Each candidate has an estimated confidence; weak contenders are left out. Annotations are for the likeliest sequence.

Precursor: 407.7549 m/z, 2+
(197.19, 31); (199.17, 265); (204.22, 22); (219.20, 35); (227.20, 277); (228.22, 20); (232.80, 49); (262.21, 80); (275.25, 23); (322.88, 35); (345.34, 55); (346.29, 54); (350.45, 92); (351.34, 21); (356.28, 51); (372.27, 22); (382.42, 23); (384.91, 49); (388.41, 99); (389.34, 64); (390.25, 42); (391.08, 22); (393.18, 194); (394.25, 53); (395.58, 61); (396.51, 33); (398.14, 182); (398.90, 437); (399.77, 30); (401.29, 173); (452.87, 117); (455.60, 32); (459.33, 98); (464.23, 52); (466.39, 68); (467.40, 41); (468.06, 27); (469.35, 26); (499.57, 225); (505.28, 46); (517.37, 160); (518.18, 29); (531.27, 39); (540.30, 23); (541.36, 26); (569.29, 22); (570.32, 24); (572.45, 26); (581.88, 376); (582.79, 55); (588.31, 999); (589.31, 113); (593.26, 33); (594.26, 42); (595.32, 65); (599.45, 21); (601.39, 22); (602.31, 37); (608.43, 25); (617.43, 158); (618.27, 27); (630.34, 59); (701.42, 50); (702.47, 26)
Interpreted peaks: 204.22 y2; 275.25 y3; 459.33 y5; 588.31 y6; 701.42 y7; 227.20 b2; 356.28 b3; 469.35 b4; 540.30 b5; 570.32 y6-H2O; 199.17 a2; 398.90 parent-H2O++; 589.31 y6 isotope; 702.47 y7 isotope
Call: LLEIAAGK (0.99)
Elemental formula: C37H67N9O11
Error: -0.9 ppm

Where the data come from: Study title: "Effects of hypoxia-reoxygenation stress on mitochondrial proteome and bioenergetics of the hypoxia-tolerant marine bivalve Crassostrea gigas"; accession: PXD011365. Species of origin: Magallana gigas. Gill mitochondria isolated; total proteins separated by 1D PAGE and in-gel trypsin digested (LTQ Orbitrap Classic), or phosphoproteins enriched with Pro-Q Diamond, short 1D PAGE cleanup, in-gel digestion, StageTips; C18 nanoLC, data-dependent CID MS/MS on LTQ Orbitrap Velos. Recorded for this sample: material: gill mitochondria; extract: phosphoprotein-enriched mitochondrial proteins. Digestion: trypsin. Fragment masses are of low resolution, good to about 0.5 m/z.